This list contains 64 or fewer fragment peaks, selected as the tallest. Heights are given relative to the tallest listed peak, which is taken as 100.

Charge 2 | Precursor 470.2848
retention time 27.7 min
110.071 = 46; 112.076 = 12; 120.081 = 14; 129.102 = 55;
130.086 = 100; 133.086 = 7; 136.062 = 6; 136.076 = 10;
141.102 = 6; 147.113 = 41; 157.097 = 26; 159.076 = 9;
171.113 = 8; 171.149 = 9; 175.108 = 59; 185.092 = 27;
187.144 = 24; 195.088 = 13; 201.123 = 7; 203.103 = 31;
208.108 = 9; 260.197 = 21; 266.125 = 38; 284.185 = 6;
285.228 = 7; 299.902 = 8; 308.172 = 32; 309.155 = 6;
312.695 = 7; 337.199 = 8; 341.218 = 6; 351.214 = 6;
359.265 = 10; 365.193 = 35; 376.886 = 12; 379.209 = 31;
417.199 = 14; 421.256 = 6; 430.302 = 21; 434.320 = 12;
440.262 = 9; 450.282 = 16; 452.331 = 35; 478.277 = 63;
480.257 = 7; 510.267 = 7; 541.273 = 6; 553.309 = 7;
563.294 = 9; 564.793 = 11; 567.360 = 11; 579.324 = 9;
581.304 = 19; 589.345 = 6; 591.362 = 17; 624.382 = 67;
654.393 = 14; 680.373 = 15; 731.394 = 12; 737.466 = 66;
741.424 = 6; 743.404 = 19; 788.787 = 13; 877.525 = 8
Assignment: TTLGHAVLK [0.99]
PTMs: none | Molecular formula: C42H74N12O12 | Mass error: +0.1 ppm | Cleavages seen: 7 of 8 | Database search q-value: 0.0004 | Protein match: Cullin-4A (CUL4A, Q13619) | Protein's organism: Homo sapiens | Observed mass: 938.555 Da | Order not fixed by the main ion series: none
Annotated peaks:
147.113,y1+ +K
260.197,y2+ +L
359.265,y3+ +V
430.302,y4+ +A
567.360,y5+ +H
284.185,y5++
624.382,y6+ +G
312.695,y6++
737.466,y7+ +L
203.103,b2+ +TT
510.267,b5+ +LGH
581.304,b6+ +A
680.373,b7+ +V
129.102,y1-H2O+
130.086,y1-NH3+
185.092,b2-H2O+
563.294,b6-H2O+
175.108,a2+
553.309,a6+
171.113,int. LG
195.088,int. GH
266.125,int. GHA
308.172,int. LGH
365.193,int. GHAV
379.209,int. LGHA
421.256,int. HAVL
110.071,imm. H

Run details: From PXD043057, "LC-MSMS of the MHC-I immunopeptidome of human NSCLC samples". Sample origin: Homo sapiens. Recorded for this sample: material: lung tumor tissue; clinical group: non-small cell lung carcinoma; extract: MHC class I immunoprecipitation (W6/32), eluted peptides. Peptides analyzed as is, no protease digest. Instrument = orbitrap.